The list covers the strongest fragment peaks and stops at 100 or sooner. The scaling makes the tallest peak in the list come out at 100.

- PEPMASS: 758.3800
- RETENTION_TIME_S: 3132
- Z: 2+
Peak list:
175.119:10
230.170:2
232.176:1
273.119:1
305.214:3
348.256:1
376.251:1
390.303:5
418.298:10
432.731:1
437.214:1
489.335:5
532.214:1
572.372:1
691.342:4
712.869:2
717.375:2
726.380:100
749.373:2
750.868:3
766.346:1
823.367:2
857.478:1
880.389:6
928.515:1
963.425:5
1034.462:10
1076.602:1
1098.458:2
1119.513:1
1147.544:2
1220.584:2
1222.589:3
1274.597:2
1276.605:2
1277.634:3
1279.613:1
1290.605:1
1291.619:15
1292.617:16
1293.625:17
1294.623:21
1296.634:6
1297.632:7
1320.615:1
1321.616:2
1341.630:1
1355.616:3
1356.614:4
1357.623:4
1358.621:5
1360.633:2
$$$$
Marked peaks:
726.38 → precursor-CH4SO++
1034.46 → y12-CH4SO
175.12 → y1
418.30 → b1
880.39 → y10
390.30 → a1
963.43 → y11-CH4SO
489.34 → b2
305.21 → cleaved tag
1277.63 → b12-CH4SO
1098.46 → y12
749.37 → precursor-H2O++
823.37 → y9
572.37 → b3-CH4SO
1341.63 → b12
857.48 → b8-CH4SO
928.52 → b9-CH4SO
273.12 → y2-NH3
437.21 → y3
766.35 → y8
Match: [+304.2071]-LAM[+15.9949]GGGGGASFDR 0.90
Chemical formula: C57[13C]7H103N17[15N]2O21S
Monoisotopic mass: 1514.7472 Da
Precursor mass error: -1.2 ppm
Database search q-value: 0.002
Source protein: Heterogeneous nuclear ribonucleoprotein M (HNRNPM, P52272)
Protein's organism: Homo sapiens
Stretches of unproven order: G6-S10, F11-D12

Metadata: Sample organism: Homo sapiens. The study asks how threonine and the tRNA t6A-modifying enzyme YRDC support elevated translation in glioblastoma stem cells. Proteomes of patient-derived glioblastoma stem cells grown in control or threonine-altered medium were compared using multiplexed TMTpro labelling. Sample details: strain: GSC456; material: glioblastoma stem cells; health: glioblastoma; fraction: 04. Protein cleavage by trypsin. Fragmentation: HCD; instrument: Orbitrap Fusion Lumos.